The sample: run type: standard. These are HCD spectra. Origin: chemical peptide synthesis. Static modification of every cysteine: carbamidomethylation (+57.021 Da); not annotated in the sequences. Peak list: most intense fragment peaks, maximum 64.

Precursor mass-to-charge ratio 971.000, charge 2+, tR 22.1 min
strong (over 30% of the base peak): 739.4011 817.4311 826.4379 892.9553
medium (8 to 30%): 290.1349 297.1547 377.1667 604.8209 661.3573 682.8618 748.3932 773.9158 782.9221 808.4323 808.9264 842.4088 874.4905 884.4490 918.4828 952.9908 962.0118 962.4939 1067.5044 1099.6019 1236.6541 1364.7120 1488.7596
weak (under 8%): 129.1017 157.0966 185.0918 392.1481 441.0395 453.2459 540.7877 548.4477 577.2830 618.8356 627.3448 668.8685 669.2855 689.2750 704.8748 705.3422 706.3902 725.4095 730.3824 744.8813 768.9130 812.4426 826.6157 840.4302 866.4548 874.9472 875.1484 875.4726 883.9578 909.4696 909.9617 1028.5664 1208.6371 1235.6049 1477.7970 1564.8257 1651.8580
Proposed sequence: GVPAQPRPAPGAHQLSSPSS
Est. probability: 99%
Runners-up: nothing close
PTMs: none; Chemical formula: C83H133N27O27; Precursor neutral mass: 1939.985 Da; Residues the ladder does not order: G1-V2, P3-Q5, P6-R7, P8-A9, P10-G11, P18-S19
Annotation: {"y18^2": 892.9553, "b15^2": 739.4011, "b17^2": 826.4379, "b17-18^2": 817.4311, "b14^2": 682.8618, "prec-17^2": 962.4939, "b16^2": 782.9221, "y3": 290.1349, "b13": 1236.6541, "y15": 1488.7596, "b9": 874.4905, "b19^2": 918.4828, "y11": 1067.5044, "internal PAQ": 297.1547, "b14": 1364.7120, "y8": 842.4088, "y18-17^2": 884.4490, "b16-18^2": 773.9158, "y4": 377.1667, "b12": 1099.6019, "y15^2": 744.8813, "y7": 705.3422, "b5": 453.2459, "y6": 577.2830, "b19-17^2": 909.9617, "b17": 1651.8580, "b13^2": 618.8356, "b15": 1477.7970, "y18-18^2": 883.9578, "b19-18^2": 909.4696, "b7": 706.3902, "y13": 1235.6049, "internal SP": 185.0918, "b16": 1564.8257, "b18-17^2": 866.4548, "b2": 157.0966, "b11": 1028.5664, "a2": 129.1017}